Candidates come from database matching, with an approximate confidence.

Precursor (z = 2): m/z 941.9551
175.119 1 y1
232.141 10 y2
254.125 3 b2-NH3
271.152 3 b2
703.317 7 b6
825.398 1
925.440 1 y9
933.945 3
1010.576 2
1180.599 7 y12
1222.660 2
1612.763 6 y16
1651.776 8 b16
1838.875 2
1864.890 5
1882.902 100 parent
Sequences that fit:
1) NRPYGDGVVTGYGTVDGR, probable, 90%
Mods: none; Chemical formula: C80H123N25O28; Calculated monoisotopic mass: 1881.8969 Da; Matched intensity: 91%; Taxon: Streptomyces rimosus; Precursor neutral mass: 1881.896 Da

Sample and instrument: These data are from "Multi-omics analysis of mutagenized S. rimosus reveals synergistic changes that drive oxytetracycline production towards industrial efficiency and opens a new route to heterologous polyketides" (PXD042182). The sample analysed here came from Streptomyces rimosus subsp. rimosus. The sample: material: cells. Protease for the digest: trypsin. Note that the instrument was Q Exactive HF. Charge deconvolution was applied to those fragments whose charge was readable.